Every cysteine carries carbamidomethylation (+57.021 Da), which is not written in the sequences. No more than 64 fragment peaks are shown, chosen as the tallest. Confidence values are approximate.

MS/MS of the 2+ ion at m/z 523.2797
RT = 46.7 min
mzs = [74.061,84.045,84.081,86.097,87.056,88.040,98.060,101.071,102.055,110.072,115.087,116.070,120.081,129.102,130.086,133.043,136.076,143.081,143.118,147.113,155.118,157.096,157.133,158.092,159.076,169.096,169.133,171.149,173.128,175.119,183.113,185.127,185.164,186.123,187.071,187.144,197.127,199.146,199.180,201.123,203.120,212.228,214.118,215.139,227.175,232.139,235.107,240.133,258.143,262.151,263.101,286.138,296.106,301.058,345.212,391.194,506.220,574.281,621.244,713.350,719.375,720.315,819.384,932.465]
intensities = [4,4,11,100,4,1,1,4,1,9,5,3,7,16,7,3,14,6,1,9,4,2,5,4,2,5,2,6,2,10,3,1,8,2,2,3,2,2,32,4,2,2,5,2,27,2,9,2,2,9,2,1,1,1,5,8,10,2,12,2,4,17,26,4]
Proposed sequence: ILVVDDESR 99%
Chemical formula: C44H76N12O17
Calculated mass: 1044.5451 Da
Cleavages seen: 8 of 8
Order not shown by the fragments: none
Ions assigned: 86.10 imm L/I, 199.18 a2, 227.18 b2, 819.38 y7, 720.32 y6, 621.24 y5, 175.12 y1, 506.22 y4, 262.15 y2, 391.19 y3, 171.15 internal VV-28, 84.05 imm E-18, 932.47 y8, 158.09 y1-17, 199.15 internal VV, 88.04 imm D, 102.06 imm E

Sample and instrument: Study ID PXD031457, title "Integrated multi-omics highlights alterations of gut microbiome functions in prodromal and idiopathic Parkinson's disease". The sample: organism: human gut metagenome; material: feces. Peptides were generated by digestion with trypsin. Instrument = Q Exactive HF.